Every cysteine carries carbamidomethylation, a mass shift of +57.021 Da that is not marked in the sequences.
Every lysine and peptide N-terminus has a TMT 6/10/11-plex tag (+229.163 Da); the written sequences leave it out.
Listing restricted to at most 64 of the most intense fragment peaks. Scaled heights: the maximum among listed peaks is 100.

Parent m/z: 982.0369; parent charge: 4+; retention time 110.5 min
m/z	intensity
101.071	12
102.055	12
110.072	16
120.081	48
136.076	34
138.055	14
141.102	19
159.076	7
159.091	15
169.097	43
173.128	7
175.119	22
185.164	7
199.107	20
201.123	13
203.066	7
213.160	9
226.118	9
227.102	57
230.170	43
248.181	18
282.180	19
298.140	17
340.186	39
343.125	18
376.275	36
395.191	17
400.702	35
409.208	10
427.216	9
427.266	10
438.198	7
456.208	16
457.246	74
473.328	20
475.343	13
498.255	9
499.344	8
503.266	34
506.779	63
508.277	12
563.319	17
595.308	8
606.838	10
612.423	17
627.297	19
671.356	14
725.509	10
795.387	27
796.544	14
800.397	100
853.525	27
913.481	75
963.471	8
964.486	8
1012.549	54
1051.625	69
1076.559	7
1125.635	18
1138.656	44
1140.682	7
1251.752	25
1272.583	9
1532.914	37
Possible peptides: {"DSAPAELVLSDGTLPAPELSAEPAILSPTPGALVQLR": "90%"}
Mods: only the fixed ones; Formula: C172[13C]4H291N42[15N]O57; Calculated monoisotopic mass: 3924.1299 Da; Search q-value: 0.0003; Protein: Alpha-1B-glycoprotein (A1BG, Q2KJF1); Position in protein: 296-332; Species: Bos taurus; Observed mass: 3924.118 Da; Order taken from the database: D1-A3, P4-A5, S10-E22, P23-L26, P28-T29, P30-L36
Identified fragments: b6 800.40 | b7 913.48 | y10 1051.63 | b8 1012.55 | y11 1138.66 | whole tag 230.17 | int(PEL) 340.19 | y15 1532.91 | b3 503.27 | y8 853.53 | y1 175.12 | int(LPA) 282.18 | int(PELSAE) 627.30 | b9 1125.64 | int(PAPE) 395.19 | int(PAE) 298.14 | b5 671.36 | immonium E 102.06 | immonium Q 101.07 | int(PAPEL) 508.28 | y8++ 427.27 | int(PELSA) 498.26 | int(PELS) 427.22 | int(PGA) 226.12 | int(PAPELS) 595.31

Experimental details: The sample under study is from Bos taurus. The sample: material: serum. For digestion, trypsin was used. Mass spectrometer used: Q Exactive.